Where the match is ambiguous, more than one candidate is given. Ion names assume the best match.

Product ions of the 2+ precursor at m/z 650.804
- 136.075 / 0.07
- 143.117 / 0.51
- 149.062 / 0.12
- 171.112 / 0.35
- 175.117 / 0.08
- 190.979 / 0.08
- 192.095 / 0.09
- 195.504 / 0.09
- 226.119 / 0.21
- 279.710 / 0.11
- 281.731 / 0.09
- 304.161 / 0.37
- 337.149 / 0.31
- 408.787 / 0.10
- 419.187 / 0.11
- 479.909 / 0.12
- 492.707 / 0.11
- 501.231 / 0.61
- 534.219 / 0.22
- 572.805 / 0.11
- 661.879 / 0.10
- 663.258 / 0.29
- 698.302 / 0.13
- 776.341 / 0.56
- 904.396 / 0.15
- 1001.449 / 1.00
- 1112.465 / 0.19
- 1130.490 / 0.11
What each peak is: y8 = 1001.45; y8^2 = 501.23; y6 = 776.34; a2 = 143.12; y2 = 304.16; b2 = 171.11; y5 = 663.26; y4 = 534.22; internal-PQ = 226.12; y7 = 904.40; y9 = 1130.49; y3 = 419.19; y1 = 175.12
Proposed peptide: AVEPQLEDDER
Confidence in the match: 0.99
Modified residues: none; Elemental formula: C53H85N15O23; Theoretical neutral mass: 1299.5943 Da; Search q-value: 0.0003; Protein match: Phospholipid transfer protein (Pltp, P55065); Protein positions: 252-262; Measured neutral mass: 1299.593 Da; Residues the ladder does not order: A1-V2

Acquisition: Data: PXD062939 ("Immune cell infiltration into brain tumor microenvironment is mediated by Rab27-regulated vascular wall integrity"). Organism of origin: Mus musculus. Experimental condition: genotype: Rab27a/b double heterozygous; time: 3 months of age. Proteolytic enzyme: trypsin. Mass spectrometer: Orbitrap Fusion.